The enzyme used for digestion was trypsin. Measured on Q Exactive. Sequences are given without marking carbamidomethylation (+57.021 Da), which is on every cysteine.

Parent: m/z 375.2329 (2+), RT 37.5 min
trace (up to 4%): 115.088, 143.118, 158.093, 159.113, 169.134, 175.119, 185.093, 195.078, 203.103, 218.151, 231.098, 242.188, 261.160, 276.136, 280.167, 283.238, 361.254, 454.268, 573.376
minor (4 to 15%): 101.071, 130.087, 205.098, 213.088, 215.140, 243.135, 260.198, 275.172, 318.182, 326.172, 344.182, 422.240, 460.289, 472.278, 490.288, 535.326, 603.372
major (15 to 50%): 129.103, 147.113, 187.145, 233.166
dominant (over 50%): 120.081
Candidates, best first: {"TIIFGAK": "secure"}
Elemental formula: C36H60N8O9
Share of listed intensity explained: 72%
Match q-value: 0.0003
Protein match: Alpha-1,4 glucan phosphorylase (glgP, A0A0B7H314)
Position in protein: 579-585
Observed mass: 748.451 Da
Stretches of unproven order: T1-I2
Fragment annotation:
120.081,immonium F
187.145,a2
147.113,y1
129.103,y1-H2O
233.166,internal IF-CO
422.240,y4
130.087,y1-NH3
275.172,y3
205.098,internal FG
535.326,y5
215.140,b2
318.182,internal IFG
261.160,internal IF
218.151,y2
276.136,internal FGA